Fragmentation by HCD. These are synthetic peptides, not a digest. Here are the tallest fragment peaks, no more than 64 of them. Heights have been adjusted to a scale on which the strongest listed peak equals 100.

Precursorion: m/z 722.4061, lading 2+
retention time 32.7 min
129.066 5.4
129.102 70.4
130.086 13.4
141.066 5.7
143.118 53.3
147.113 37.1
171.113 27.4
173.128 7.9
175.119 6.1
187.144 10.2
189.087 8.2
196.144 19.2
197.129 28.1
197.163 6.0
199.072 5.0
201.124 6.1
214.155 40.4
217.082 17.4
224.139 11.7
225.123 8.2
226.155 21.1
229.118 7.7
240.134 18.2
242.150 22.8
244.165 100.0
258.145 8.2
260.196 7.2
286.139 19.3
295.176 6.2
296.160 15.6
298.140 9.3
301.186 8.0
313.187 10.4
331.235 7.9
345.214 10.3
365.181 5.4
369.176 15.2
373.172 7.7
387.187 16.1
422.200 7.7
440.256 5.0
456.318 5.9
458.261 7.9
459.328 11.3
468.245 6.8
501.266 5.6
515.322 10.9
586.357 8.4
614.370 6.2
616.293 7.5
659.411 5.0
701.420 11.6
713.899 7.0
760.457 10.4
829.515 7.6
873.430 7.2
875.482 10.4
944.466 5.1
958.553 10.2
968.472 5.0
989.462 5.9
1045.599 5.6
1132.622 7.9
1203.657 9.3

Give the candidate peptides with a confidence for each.
GIDTVEKSVGLTPK
Match probability: 99%
Runners-up: nothing close

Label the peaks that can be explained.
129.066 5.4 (?)
129.102 70.4 (y1-H2O+)
130.086 13.4 (y1-NH3+)
141.066 5.7 (?)
143.118 53.3 (a2+)
147.113 37.1 (y1+)
171.113 27.4 (b2+)
173.128 7.9 (?)
175.119 6.1 (?)
187.144 10.2 (?)
189.087 8.2 (?)
196.144 19.2 (?)
197.129 28.1 (?)
197.163 6.0 (?)
199.072 5.0 (?)
201.124 6.1 (?)
214.155 40.4 (?)
217.082 17.4 (?)
224.139 11.7 (?)
225.123 8.2 (?)
226.155 21.1 (y2-H2O+)
229.118 7.7 (?)
240.134 18.2 (?)
242.150 22.8 (?)
244.165 100.0 (y2+)
258.145 8.2 (a3+)
260.196 7.2 (?)
286.139 19.3 (b3+)
295.176 6.2 (?)
296.160 15.6 (?)
298.140 9.3 (?)
301.186 8.0 (?)
313.187 10.4 (?)
331.235 7.9 (?)
345.214 10.3 (y3+)
365.181 5.4 (?)
369.176 15.2 (b4-H2O+)
373.172 7.7 (?)
387.187 16.1 (b4+)
422.200 7.7 (?)
440.256 5.0 (?)
456.318 5.9 (?)
458.261 7.9 (internal TVEK)
459.328 11.3 (?)
468.245 6.8 (b5-H2O+)
501.266 5.6 (?)
515.322 10.9 (y5+)
586.357 8.4 (?)
614.370 6.2 (?)
616.293 7.5 (?)
659.411 5.0 (?)
701.420 11.6 (y7+)
713.899 7.0 (precursor-NH3++)
760.457 10.4 (?)
829.515 7.6 (y8+)
873.430 7.2 (?)
875.482 10.4 (?)
944.466 5.1 (?)
958.553 10.2 (y9+)
968.472 5.0 (?)
989.462 5.9 (?)
1045.599 5.6 (?)
1132.622 7.9 (?)
1203.657 9.3 (?)

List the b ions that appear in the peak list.
b2, b3 and b4.

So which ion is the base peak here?
For m/z 244.165, the assignment is y2+: the last 2 residues (PK), charge 1+.

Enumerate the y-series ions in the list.
y1, y2, y3, y5, y7, y8 and y9.